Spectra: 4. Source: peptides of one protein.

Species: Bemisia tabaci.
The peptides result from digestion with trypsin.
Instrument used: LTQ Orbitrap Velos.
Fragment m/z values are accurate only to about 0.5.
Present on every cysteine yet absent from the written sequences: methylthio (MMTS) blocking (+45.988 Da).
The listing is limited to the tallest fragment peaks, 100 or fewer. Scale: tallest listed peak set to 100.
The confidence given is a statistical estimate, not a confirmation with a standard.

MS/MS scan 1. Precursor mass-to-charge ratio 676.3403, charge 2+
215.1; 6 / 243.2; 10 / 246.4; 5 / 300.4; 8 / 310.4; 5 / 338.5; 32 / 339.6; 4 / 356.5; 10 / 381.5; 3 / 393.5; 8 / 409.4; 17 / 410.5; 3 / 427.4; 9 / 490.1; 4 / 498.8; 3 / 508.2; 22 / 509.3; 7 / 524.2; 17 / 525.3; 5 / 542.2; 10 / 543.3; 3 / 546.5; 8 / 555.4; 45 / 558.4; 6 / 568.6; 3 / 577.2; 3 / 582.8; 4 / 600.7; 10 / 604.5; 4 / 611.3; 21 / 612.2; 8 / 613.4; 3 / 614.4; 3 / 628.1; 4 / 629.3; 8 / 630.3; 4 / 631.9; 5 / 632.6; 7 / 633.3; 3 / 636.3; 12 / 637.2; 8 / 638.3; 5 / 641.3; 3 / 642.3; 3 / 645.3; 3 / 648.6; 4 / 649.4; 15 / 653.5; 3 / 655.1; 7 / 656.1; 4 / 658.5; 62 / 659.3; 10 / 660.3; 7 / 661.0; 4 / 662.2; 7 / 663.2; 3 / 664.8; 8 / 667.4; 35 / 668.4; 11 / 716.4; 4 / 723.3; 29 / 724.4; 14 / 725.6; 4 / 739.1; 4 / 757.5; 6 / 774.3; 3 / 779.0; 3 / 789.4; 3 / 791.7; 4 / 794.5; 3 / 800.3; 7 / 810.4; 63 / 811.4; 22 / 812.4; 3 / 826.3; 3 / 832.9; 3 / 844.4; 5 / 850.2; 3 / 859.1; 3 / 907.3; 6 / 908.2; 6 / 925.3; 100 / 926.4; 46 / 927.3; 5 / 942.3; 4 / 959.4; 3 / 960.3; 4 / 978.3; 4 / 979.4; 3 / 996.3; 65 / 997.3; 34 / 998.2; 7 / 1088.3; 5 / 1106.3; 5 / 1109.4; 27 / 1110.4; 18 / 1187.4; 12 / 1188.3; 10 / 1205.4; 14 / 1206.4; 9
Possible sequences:
1) ELLADSSQDFVK - high, 99%
Fragment ions:
  925.3 y8
  996.3 y9
  810.4 y7
  926.4 y8 M+1
  555.4 y10++
  667.4 precursor-H2O++
  997.3 y9 M+1
  723.3 y6
  1109.4 y10
  508.2 y4
  811.4 y7 M+1
  611.3 b6-H2O
  1110.4 y10 M+1
  524.2 b5-H2O
  1205.4 b11
  724.4 y6 M+1
  636.3 y5
  243.2 b2
  542.2 b5
  1206.4 b11 M+1
  612.2 b6-H2O M+1
  629.3 b6
  509.3 y4 M+1
  215.1 a2
  907.3 y8-H2O
  844.4 b8
  525.3 b5-H2O M+1
  942.3 b9-NH3
  978.3 y9-H2O
  716.4 b7
  630.3 b6 M+1
  959.4 b9
  543.3 b5 M+1
  826.3 b8-H2O

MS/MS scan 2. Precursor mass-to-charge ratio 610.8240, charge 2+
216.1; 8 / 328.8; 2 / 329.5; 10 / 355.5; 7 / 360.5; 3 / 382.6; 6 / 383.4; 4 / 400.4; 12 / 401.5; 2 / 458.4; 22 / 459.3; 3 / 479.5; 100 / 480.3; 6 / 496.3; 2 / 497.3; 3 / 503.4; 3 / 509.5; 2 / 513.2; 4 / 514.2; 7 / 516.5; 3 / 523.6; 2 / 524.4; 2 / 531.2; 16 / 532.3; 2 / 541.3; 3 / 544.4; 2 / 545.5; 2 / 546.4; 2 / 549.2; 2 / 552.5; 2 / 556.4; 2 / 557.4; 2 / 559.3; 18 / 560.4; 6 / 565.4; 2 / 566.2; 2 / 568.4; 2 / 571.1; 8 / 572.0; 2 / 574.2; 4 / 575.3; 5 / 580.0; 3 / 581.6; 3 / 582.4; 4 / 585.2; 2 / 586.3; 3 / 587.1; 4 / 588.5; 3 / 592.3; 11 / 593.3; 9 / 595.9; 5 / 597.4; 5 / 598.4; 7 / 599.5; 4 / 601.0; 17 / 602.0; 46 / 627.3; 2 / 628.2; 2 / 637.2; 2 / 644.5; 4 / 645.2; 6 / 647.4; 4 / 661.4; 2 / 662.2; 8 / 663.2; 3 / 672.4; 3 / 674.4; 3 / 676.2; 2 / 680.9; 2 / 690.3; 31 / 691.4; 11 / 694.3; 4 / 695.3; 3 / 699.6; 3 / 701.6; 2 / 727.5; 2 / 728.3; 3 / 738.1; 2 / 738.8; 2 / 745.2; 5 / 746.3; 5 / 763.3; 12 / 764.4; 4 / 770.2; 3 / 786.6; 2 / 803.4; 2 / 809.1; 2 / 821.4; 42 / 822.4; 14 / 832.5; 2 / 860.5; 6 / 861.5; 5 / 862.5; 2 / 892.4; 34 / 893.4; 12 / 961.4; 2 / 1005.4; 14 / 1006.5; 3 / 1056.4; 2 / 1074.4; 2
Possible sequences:
1) TNLAMMTPTLK - high, 99%
Fragment ions:
  602.0 precursor-H2O++
  821.4 y7
  892.4 y8
  690.3 y6
  458.4 y4
  559.3 y5
  531.2 b5
  1005.4 y9
  822.4 y7 M+1
  763.3 b7
  400.4 b4
  893.4 y8 M+1
  691.4 y6 M+1
  216.1 b2
  662.2 b6
  514.2 b5-NH3
  645.2 b6-NH3
  860.5 b8
  746.3 b7-NH3
  745.2 b7-H2O
  764.4 b7 M+1
  513.2 b5-H2O
  672.4 y6-H2O
  1006.5 y9 M+1
  663.2 b6 M+1
  459.3 y4 M+1
  541.3 y5-H2O
  803.4 y7-H2O
  961.4 b9
  401.5 b4 M+1
  532.3 b5 M+1

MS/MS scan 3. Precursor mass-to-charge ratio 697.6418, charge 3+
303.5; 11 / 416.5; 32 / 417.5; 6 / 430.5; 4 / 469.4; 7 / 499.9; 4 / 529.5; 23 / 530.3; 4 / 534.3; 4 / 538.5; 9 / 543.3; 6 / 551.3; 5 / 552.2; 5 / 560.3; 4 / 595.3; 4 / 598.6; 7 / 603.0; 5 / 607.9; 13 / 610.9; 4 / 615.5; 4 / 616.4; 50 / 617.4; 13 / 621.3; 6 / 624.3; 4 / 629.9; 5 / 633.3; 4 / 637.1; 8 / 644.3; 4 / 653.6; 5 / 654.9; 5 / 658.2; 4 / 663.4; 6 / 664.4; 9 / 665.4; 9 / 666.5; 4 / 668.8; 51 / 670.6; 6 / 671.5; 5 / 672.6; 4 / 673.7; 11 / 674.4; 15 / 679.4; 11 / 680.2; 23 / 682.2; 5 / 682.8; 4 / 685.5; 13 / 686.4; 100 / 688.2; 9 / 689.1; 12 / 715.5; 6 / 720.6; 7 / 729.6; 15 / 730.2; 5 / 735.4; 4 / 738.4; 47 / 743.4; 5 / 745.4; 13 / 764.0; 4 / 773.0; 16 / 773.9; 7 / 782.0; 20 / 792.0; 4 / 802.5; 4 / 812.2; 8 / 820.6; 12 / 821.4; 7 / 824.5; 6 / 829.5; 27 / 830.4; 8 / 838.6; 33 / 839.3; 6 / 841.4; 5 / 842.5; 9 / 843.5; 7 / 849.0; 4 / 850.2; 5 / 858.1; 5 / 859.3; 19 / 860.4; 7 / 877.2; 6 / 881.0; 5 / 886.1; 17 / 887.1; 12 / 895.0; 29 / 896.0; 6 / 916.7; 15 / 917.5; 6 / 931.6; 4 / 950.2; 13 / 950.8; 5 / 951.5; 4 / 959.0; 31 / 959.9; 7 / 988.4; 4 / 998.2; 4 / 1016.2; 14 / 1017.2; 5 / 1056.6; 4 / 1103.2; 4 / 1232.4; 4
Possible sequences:
1) DIHICDGSESENESLLQR - high, 99%
Fragment ions:
  616.4 y5
  738.4 b13++
  838.6 b15++
  416.5 y3
  959.0 b17++
  895.0 b16++
  829.5 b15-H2O++
  529.5 y4 or y9-H2O++
  782.0 b14++
  859.3 y7 or a8
  886.1 b16-H2O++
  773.0 b14-H2O++
  729.6 b13-H2O++
  1016.2 b9
  617.4 y5 M+1
  950.2 b17-H2O++
  607.9 b11-H2O++
  745.4 y6
  673.7 b12++
  842.5 y7-NH3
  538.5 y9++
  417.5 y3 M+1
  841.4 y7-H2O
  1017.2 b9 M+1
  603.0 y10++
  552.2 b10++
  743.4 b6
  1232.4 b11

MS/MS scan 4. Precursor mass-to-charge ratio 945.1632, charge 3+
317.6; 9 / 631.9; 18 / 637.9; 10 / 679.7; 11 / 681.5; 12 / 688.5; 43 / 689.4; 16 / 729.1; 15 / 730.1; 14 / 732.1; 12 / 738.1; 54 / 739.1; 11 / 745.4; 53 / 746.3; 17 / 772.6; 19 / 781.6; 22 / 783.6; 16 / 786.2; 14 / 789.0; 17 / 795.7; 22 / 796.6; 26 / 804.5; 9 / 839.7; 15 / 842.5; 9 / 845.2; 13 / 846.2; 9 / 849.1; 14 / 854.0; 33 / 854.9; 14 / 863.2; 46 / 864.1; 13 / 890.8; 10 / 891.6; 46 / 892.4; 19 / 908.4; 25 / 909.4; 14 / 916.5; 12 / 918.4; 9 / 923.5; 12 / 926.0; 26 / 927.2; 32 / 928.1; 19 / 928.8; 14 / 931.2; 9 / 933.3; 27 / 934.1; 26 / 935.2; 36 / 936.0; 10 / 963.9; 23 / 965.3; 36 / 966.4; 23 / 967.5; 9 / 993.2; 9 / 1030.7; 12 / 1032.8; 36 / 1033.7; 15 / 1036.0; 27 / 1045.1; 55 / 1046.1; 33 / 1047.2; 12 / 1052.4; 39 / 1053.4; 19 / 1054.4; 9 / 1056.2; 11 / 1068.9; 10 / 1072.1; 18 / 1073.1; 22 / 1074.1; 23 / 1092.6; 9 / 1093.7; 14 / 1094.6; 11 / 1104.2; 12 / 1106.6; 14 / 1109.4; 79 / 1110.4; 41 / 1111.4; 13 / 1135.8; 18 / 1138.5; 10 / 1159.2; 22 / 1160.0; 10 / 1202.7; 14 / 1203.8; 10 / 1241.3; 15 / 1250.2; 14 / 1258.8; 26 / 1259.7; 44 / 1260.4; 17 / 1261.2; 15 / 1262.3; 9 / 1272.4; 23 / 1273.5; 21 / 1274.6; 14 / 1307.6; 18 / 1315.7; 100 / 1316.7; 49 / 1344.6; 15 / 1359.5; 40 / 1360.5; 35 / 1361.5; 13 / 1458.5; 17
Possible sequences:
1) TVILHKPETNEIVSYGSGYGGNSLLGK - high, 99%
Fragment ions:
  1315.7 b25++
  1109.4 y12
  1045.1 b19++
  738.1 b13++
  745.4 y8
  863.2 b15++
  891.6 b16++
  688.5 b12++ or y7
  1110.4 y12 M+1
  1359.5 y14
  1052.4 y11
  935.2 b17++
  965.3 y10
  1360.5 y14 M+1
  854.0 b15-H2O++
  908.4 y9
  966.4 y10 M+1
  1272.4 y13
  781.6 b14++
  1159.2 b22++
  1273.5 y13 M+1
  1053.4 y11 M+1
  631.9 b11++
  1260.4 y24++
  746.3 y8 M+1
  1458.5 y15
  786.2 y16++
  1202.7 b23++
  909.4 y9 M+1
  918.4 b8

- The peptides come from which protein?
  Phosphoenolpyruvate carboxykinase [GTP] (BEMITA_LOCUS3703, A0A9P0A1L6).

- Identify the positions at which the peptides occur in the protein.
  DIHICDGSESENESLLQR (67-84), ELLADSSQDFVK (209-220), TVILHKPETNEIVSYGSGYGGNSLLGK (245-271), TNLAMMTPTLK (319-329).

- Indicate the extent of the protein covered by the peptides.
  Sequence coverage is 10% (68 of 651 residues).